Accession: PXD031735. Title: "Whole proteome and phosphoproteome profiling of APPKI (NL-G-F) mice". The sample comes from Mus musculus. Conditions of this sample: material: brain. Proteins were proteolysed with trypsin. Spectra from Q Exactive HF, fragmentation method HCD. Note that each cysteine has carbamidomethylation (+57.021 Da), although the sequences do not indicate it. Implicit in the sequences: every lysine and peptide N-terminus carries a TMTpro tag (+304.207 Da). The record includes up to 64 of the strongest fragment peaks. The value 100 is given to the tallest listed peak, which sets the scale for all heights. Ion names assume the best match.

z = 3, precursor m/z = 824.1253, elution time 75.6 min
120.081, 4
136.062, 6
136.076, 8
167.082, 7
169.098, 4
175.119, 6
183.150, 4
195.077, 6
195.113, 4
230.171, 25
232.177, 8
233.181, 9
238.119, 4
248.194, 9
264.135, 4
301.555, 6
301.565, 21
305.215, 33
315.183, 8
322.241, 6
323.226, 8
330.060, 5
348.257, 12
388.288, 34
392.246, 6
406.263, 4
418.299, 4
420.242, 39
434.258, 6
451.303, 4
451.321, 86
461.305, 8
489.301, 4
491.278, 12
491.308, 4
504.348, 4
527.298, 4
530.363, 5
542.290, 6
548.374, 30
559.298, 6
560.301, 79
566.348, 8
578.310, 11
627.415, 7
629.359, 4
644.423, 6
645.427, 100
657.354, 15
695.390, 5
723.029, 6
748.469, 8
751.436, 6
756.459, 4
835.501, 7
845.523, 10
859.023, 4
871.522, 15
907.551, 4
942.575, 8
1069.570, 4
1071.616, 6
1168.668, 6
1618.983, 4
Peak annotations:
mz,ion
645.427,y3
451.321,y1
560.301,b3-H3PO4
420.242,b1
305.215,intact tag
548.374,y2
657.354,b4-H3PO4
871.522,y5
491.278,b2
845.523,PPAFK internal
942.575,PPPAFK internal
748.469,PAFK internal
627.415,y3-H2O
392.246,a1
751.436,b9-H3PO4++
530.363,y2-H2O
169.098,PA internal
195.113,PP internal
120.081,imm. F
1618.983,y9
1069.570,b8-H3PO4
756.459,y4-H2O
Interpretation: DAS[Phospho]PPPAFKPEPPK
ID confidence: 0.99
Theoretical neutral mass: 2469.3490 Da | Mass error: +2.0 ppm | Matched intensity: 60% | Cleavages seen: 7 of 13 | Source protein: Tight junction protein 2 (Tjp2, Q9Z0U1) | Location: 966-979 | Species: Mus musculus | Neutral mass: 2469.354 Da